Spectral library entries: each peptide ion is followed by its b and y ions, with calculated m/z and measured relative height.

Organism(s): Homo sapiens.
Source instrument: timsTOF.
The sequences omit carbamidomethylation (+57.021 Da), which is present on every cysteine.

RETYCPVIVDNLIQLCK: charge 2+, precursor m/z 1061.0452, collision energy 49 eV
420.228 64 y(3)
548.286 12 y(4)
550.262 62 b(4)
710.293 41 b(5)
774.454 61 y(6)
906.414 26 b(7)
1019.498 47 b(8)
1215.677 100 y(10)

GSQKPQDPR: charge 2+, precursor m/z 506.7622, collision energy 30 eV
272.172 56 y(2)
273.119 89 b(3)
498.267 66 b(5)
515.257 48 y(4)
612.310 42 y(5)
740.405 50 y(6)
741.353 100 b(7)

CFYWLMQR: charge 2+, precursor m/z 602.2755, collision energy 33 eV
303.178 54 y(2)
308.106 40 b(2)
434.218 67 y(3)
471.170 83 b(3)
547.302 100 y(4)
657.249 88 b(4)
733.381 62 y(5)
896.445 56 y(6)
1043.513 59 y(7)

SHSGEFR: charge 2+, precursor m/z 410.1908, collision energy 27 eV
225.098 23 b(2)
322.187 37 y(2)
498.194 24 b(5)
508.251 58 y(4)
595.283 100 y(5)
645.263 43 b(6)
732.342 12 y(6)

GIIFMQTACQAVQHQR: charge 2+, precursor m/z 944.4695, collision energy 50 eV
431.265 100 b(4)
440.236 67 y(3)
568.295 46 y(4)
667.363 20 y(5)
690.364 49 b(6)
738.401 43 y(6)
791.412 40 b(7)
866.459 38 y(7)
1026.490 55 y(8)
1097.527 57 y(9)
1326.633 28 y(11)
1457.674 30 y(12)

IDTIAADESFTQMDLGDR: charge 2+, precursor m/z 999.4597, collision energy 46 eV
229.118 12 b(2)
330.166 96 b(3)
347.167 71 y(3)
443.250 88 b(4)
460.251 86 y(4)
514.287 74 b(5)
575.278 70 y(5)
700.351 100 b(7)
834.377 96 y(7)
916.426 16 b(9)
935.425 99 y(8)
1169.526 51 y(10)
1298.568 68 y(11)
1413.595 83 y(12)

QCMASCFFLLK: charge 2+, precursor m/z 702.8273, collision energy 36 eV
289.096 100 b(2)
373.281 87 y(3)
578.206 35 b(5)
667.418 90 y(5)
827.448 13 y(6)
914.480 51 y(7)
985.518 53 y(8)
1116.558 61 y(9)
1276.589 68 y(10)

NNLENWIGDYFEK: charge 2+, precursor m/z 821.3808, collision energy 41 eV
342.177 50 b(3)
471.220 43 b(4)
586.287 100 y(4)
701.314 61 y(5)
758.336 31 y(6)
771.342 51 b(6)
871.420 61 y(7)
1057.499 46 y(8)
1171.542 20 y(9)
1300.584 41 y(10)